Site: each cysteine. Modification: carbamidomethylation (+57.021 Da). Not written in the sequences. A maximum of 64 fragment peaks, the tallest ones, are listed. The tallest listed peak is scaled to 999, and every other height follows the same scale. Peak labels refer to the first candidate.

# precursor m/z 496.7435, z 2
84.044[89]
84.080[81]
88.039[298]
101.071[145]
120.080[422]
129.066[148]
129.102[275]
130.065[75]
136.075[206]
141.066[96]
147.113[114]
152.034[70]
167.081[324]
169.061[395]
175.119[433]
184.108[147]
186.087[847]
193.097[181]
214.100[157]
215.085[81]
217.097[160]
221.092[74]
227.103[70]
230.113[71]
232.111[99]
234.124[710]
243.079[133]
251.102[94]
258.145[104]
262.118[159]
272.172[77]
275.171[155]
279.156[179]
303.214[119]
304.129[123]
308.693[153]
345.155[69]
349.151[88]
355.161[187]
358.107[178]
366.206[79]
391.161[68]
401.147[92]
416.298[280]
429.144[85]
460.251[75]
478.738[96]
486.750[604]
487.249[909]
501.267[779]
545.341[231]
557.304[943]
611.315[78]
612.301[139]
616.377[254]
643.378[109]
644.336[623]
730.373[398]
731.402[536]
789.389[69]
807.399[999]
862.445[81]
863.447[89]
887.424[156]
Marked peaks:
84.044	immonium Q-NH3
101.071	immonium Q
136.075	immonium Y
169.061	b(2)-NH3
175.119	y(1)
186.087	b(2)
272.172	y(2)
279.156	y(5) 2+
349.151	b(3)
460.251	y(4)
557.304	y(5)
644.336	y(6)
789.389	y(7)-H2O
807.399	y(7)
Sequence: GQYSPTSPR
Probability: 0.99
Alternative assignments: none close
Backbone bonds with an ion: 6 of 8 | Precursor neutral mass: 991.472 Da | Order not fixed by the main ion series: G1-Q2, T6-S7
Another precursor seems to contribute: QMDAELKR, 2+, precursor 495.75. Ions: y(2) 303.214, y(3) 416.298, y(4) 545.341, y(5) 616.377, y(6) 731.402, y(7) 862.445

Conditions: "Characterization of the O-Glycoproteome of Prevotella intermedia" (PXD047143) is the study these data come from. The sample material stems from Prevotella intermedia ATCC 25611 = DSM 20706. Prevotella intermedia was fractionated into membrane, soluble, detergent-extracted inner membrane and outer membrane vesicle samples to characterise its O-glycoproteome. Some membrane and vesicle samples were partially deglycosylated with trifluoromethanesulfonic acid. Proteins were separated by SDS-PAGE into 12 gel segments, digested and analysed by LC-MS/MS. Recorded for this sample: strain: ATCC 25611. Proteins were proteolysed with trypsin. MS/MS acquired on Orbitrap Fusion Lumos.